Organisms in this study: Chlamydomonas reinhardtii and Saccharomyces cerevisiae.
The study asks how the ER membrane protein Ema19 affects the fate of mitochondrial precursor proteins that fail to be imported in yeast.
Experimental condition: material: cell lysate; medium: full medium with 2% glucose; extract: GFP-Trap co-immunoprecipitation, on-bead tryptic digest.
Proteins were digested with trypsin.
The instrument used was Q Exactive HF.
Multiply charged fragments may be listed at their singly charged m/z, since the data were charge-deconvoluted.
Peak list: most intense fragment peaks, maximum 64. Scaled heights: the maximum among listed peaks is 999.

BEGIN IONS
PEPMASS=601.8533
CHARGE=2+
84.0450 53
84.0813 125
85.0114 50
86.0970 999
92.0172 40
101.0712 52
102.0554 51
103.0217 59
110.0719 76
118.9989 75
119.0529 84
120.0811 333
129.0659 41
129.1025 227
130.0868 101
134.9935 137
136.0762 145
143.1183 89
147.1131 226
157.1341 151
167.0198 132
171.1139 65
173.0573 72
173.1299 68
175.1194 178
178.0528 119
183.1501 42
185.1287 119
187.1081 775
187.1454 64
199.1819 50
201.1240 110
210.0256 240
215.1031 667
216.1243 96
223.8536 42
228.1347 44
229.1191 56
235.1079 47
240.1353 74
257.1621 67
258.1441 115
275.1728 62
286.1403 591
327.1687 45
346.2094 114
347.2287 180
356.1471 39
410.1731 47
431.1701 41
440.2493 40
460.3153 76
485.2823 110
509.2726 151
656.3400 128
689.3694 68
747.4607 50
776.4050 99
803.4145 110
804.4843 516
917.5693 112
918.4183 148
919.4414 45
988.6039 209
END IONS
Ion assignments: 84.0813 -> immonium K-NH3, 86.0970 -> immonium L/I, 129.1025 -> y1-H2O+, 130.0868 -> y1-NH3+, 143.1183 -> internal VA-CO, 147.1131 -> y1+, 157.1341 -> internal AL-CO, 171.1139 -> internal VA, 173.1299 -> internal SI-CO, 185.1287 -> internal AL, 187.1081 -> a2+, 201.1240 -> internal SI, 215.1031 -> b2+, 258.1441 -> a3+, 286.1403 -> b3+, 347.2287 -> y3+, 460.3153 -> y4+, 747.4607 -> y7+, 804.4843 -> y8+, 917.5693 -> y9+, 988.6039 -> y10+
Possible identities:
#1 DVALGSSIISIK - 0.99
Mods: none; Molecular formula: C53H95N13O18; Precursor mass error: +0.2 ppm; Share of listed intensity explained: 60%; Cleavages seen: 7 of 11; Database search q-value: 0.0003; Source protein: Dolichyl-phosphate-mannose--protein mannosyltransferase 3 (PMT3, P47190); Taxon: Saccharomyces cerevisiae; Order not shown by the fragments: D1-V2, S6-I8, S10-I11